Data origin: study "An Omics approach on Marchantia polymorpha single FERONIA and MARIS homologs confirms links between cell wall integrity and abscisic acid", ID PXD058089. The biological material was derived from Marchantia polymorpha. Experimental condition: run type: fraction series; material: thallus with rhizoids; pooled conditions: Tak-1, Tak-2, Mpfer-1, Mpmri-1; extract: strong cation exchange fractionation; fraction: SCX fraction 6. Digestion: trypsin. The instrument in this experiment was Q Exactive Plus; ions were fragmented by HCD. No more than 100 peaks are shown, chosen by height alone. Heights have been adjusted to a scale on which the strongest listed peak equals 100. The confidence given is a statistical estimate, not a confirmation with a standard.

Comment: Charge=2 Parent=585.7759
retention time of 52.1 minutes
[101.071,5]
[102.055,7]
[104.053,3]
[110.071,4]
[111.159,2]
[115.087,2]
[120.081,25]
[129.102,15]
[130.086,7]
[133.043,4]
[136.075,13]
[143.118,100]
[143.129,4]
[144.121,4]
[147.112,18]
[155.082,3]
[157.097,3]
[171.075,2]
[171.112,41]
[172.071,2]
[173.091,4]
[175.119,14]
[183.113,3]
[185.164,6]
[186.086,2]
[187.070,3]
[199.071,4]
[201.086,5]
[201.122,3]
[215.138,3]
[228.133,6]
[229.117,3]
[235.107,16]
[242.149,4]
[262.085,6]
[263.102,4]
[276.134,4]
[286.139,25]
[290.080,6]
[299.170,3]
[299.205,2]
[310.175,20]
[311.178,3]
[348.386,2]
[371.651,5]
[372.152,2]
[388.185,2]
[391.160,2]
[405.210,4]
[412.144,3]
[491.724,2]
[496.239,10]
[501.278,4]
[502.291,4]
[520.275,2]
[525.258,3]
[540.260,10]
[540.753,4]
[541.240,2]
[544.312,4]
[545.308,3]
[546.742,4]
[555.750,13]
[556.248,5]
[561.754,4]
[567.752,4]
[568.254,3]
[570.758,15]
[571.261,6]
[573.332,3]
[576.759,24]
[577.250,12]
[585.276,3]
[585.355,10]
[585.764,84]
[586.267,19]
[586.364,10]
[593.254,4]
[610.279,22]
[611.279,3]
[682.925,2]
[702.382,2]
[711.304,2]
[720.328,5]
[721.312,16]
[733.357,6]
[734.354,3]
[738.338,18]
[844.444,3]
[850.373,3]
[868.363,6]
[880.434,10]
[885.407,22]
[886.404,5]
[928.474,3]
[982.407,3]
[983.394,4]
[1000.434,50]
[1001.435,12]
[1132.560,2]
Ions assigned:
ion	m/z
y1+	147.112
y2+	310.175
y4+	496.239
y5+	610.279
y6+	738.338
y7+	885.407
y8+	1000.434
b2+	171.112
b3+	286.139
y1-H2O+	129.102
y1-NH3+	130.086
y5-NH3+	593.254
y6-H2O+	720.328
y6-NH3+	721.312
a2+	143.118
internal-NG	172.071
internal-GE	187.070
internal-LD-CO	201.122
internal-LD	229.117
internal-DF-CO	235.107
internal-DF	263.102
internal-FQ	276.134
internal-DFQ	391.160
Imm-Q	101.071
Imm-E	102.055
Imm-F	120.081
Imm-Y	136.075
a2+ iso1	144.121
y2+ iso1	311.178
y5+ iso1	611.279
y7+ iso1	886.404
y8+ iso1	1001.435
First choice: GLDFQNGEYK (99%)
Molecular formula: C52H75N13O18; Share of listed intensity explained: 53%; Cleavages seen: 7 of 9; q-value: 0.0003; Protein: aldehyde dehydrogenase (NAD(+)) (AXG93_2782s1170, A0A176WSL2); Protein positions: 2-11